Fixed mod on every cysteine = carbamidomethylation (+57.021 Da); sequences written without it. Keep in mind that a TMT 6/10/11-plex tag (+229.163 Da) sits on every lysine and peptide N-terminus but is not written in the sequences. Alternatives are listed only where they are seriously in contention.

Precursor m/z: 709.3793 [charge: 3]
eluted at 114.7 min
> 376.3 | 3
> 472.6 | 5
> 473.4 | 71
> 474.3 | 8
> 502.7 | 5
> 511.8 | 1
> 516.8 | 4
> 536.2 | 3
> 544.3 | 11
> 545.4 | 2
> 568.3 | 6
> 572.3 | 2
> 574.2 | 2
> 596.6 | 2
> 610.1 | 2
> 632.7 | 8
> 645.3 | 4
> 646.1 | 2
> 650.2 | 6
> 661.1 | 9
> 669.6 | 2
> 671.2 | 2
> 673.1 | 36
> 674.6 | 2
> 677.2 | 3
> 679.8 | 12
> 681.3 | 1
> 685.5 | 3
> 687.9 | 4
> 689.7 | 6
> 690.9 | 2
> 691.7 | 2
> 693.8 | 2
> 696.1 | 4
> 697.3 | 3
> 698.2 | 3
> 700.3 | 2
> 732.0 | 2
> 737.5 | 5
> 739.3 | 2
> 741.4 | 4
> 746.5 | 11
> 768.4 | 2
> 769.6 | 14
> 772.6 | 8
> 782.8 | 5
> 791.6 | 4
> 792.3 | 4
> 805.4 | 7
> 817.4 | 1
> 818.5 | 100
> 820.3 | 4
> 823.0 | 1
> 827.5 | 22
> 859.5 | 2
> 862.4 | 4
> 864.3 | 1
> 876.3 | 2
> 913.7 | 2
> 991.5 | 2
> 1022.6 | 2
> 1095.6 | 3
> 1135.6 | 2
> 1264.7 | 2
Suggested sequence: DVGATVSYLEGCTAPK
Match confidence: 99%
Mods: only the fixed ones
Formula: C87[13C]8H154N20[15N]2O30S
Monoisotopic mass: 2125.1131 Da
Mass error: +1.4 ppm
Bond coverage: 10 of 15
Precursor neutral mass: 2125.116 Da
Cleavage: one end was not made by the enzyme
Residues the ladder does not order: D1-A4, T5-V6, S7-Y8
Ion assignments: y_1 = 376.3; y_2 = 473.4; y_2 isotope = 474.3; b_8-H2O++ = 502.7; y_3 = 544.3; y_3 isotope = 545.4; b_9++ = 568.3; b_4 = 572.3; b_10++ = 632.7; b_11++ = 661.1; b_12++ = 741.4; b_6 = 772.6; b_13-H2O++ = 782.8; y_5 = 805.4; b_14-H2O++ = 818.5; b_14++ = 827.5; y_6 = 862.4; b_8 = 1022.6; b_9 = 1135.6; b_10 = 1264.7

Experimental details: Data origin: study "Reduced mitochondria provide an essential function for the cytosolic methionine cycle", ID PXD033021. Taxonomy: Paratrimastix pyriformis. The sample: material: cells; tmt channels: differential centrifugation subcellular fractions (LOPIT). Protease for the digest: trypsin. The instrument was Orbitrap Fusion, and the fragmentation method was CID. Fragment m/z values are accurate only to about 0.5.